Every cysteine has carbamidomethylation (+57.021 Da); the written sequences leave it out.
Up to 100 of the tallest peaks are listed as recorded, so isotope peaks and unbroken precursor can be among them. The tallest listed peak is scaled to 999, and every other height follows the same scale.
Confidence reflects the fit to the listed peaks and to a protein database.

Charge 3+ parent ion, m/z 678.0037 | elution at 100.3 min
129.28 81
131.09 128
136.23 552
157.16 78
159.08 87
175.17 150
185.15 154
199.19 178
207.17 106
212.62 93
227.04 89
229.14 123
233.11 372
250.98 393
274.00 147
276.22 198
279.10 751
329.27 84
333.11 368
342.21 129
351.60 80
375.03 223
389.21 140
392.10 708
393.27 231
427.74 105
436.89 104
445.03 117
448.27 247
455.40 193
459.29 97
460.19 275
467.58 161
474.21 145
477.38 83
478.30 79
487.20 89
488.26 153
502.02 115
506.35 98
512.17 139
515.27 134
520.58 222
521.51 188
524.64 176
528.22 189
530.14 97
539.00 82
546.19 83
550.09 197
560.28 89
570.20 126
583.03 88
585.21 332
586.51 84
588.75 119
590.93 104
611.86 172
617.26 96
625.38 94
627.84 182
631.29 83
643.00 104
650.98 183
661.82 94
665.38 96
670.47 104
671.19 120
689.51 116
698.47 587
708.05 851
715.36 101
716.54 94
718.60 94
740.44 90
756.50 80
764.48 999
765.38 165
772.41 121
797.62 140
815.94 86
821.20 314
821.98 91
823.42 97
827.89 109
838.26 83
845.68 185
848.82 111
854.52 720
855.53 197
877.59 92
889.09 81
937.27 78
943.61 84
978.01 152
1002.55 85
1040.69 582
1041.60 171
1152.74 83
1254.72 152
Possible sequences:
  YDLILCDVWGVLHDGTR | near certain, 99%
Formula: C91H138N24O27S
Calculated monoisotopic mass: 2030.9884 Da
Matched intensity: 50%
Bonds covered: 14 of 16
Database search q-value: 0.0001
Neutral mass: 2030.989 Da
Stretches of unproven order: Y1-D2, D7-V8
Fragment assignments:
mz,ion
175.17,y1
276.22,y2
333.11,y3
448.27,y4
585.21,y5
698.47,y6
797.62,y7
854.52,y8
427.74,y8^2+
1040.69,y9
1254.72,y11
627.84,y11^2+
708.05,y12^2+
764.48,y13^2+
821.20,y14^2+
877.59,y15^2+
279.10,b2
392.10,b3
157.16,y1-H2O
250.98,a2
136.23,immonium Y
159.08,immonium W
393.27,b3 13C
855.53,y8 13C
1041.60,y9 13C

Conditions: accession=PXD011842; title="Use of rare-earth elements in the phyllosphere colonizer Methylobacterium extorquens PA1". Species of origin: Methylorubrum extorquens PA1. Conditions of this sample: strain: PA1; material: bacterial cells. The digestion used trypsin. For these measurements the instrument was Orbitrap Fusion and fragmentation was done by HCD. Fragments were measured at unit resolution, so match them within 0.5 m/z.